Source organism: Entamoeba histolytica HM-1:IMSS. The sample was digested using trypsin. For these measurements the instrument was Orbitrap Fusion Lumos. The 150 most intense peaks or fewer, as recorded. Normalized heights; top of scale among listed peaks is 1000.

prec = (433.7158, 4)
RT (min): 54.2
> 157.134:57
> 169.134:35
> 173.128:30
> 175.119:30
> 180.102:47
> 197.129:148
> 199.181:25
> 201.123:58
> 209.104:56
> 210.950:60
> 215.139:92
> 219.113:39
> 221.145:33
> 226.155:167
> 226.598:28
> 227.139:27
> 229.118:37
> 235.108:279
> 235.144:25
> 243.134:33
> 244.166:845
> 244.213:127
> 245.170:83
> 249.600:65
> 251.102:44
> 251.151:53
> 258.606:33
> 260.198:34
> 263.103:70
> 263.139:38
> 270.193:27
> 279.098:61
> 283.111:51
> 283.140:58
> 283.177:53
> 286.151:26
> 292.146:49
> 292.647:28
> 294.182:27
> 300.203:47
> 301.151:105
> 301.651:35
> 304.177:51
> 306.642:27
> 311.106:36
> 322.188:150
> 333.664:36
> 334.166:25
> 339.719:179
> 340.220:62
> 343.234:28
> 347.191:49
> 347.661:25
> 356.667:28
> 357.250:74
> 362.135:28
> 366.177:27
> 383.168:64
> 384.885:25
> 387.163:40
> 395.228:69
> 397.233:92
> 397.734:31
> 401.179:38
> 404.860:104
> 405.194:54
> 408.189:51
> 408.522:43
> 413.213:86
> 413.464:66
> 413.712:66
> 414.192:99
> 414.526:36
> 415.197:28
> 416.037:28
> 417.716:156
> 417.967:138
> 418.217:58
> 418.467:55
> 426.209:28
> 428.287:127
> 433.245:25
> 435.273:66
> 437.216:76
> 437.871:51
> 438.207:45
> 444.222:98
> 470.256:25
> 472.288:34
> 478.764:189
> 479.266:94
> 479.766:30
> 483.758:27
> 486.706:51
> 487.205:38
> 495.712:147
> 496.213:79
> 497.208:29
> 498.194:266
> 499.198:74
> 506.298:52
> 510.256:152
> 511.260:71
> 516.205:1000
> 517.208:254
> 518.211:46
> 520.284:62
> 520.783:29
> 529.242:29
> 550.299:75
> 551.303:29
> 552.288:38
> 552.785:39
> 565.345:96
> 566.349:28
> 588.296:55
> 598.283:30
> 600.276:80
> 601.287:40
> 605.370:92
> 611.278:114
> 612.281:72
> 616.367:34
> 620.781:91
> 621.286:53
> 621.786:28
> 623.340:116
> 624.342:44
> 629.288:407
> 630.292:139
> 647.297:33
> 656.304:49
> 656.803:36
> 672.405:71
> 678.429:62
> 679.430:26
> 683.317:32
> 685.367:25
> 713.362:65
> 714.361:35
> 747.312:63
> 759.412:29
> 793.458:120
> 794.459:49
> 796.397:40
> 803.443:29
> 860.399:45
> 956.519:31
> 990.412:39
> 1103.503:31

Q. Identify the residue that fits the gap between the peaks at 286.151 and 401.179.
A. A gap of 115.028 fits aspartate (D), residue mass 115.027.

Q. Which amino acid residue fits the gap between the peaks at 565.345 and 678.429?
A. gap=113.084; residue=leucine or isoleucine (L/I); residue mass=113.084

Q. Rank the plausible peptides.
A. {"ERDDLM[+15.9949]YDLHALPK": "99%"}

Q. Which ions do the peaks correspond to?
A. b4+ = 516.205; y2+ = 244.166; b5+ = 629.288; b4-H2O+ = 498.194; b4+ iso1 = 517.208; y8++ = 478.764; y6++ = 339.719; y2-H2O+ = 226.155; prec-CH4SO++++ = 417.716; int. LHA = 322.188; b5+ iso1 = 630.292; prec-CH4SO++++ iso1 = 417.967; y4+ = 428.287; y7+ = 793.458; b5-H2O+ = 611.278; y5+ = 565.345; y8++ iso1 = 479.266; y7++ = 397.233; y2+ iso1 = 245.170; int. DLHA = 437.216; y3+ = 357.250; b4-H2O+ iso1 = 499.198; b5-H2O+ iso1 = 612.281; int. LHAL = 435.273; b4-H2O++ = 249.600; b3-H2O+ = 383.168; y6+ = 678.429; y9-CH4SO++ = 520.284; y6++ iso1 = 340.220; int. YD = 279.098; int. DL-CO = 201.123; prec-CH4SO++++ iso2 = 418.217; int. HA = 209.104; prec-CH4SO++++ iso3 = 418.467; int. LH = 251.151; y5++ = 283.177; int. M[+15.9949]Y-CO = 283.111; y7+ iso1 = 794.459; b4+ iso2 = 518.211; int. YD-CO = 251.102; int. RDD = 387.163; y9++ iso1 = 552.785; b8-CH4SO+ = 990.412; y9++ = 552.288; b3+ = 401.179; int. DL = 229.118; int. M[+15.9949]Y = 311.106; b4++ = 258.606; y8+ = 956.519; b9-CH4SO+ = 1103.503; y7++ iso1 = 397.734; y8++ iso2 = 479.766; int. YDLH = 529.242; y9-CH4SO++ iso1 = 520.783; y5+ iso1 = 566.349; y2-NH3+ = 227.139; int. DLH = 366.177; b2+ = 286.151; y6+ iso1 = 679.430; y8-NH3++ = 470.256